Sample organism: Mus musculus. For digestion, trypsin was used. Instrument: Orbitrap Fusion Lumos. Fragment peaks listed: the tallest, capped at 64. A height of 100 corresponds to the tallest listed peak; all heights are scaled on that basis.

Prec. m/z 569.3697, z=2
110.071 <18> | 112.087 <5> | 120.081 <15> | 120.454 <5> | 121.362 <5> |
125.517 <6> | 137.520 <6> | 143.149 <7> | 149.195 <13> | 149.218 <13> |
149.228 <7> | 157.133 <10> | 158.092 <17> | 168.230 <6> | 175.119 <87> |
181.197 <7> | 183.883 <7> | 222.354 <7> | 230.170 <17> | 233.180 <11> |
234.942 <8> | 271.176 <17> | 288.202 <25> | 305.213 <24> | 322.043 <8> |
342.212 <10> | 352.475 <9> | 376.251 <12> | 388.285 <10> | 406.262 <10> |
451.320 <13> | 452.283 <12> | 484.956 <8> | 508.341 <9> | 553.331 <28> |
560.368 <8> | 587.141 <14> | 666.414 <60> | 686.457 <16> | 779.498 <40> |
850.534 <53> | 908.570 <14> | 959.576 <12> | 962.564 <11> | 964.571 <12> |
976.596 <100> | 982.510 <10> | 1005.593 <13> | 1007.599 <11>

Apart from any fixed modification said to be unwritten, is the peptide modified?
Yes; a TMTpro tag on the N-terminus.

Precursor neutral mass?
Taking the proton mass 1.00728 off the m/z and then multiplying by 2 gives 1136.725 Da.

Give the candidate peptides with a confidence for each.
[+304.2071]-FTLLALR (98%)

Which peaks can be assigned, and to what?
112.087 is R-NH3 immonium; 120.081 is F immonium; 158.092 is y1-NH3; 175.119 is y1; 271.176 is y2-NH3; 288.202 is y2; 305.213 is tag ion; 342.212 is y3-NH3; 452.283 is b1; 553.331 is b2; 560.368 is precursor-H2O^2; 666.414 is b3; 686.457 is y6; 779.498 is b4; 850.534 is b5

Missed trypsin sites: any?
Zero missed sites.

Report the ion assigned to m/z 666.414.
m/z 666.414 represents b3, namely the first 3 residues (FTL), charge 1+.

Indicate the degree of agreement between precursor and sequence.
The deviation from the calculated m/z of 569.3694 is +0.6 ppm.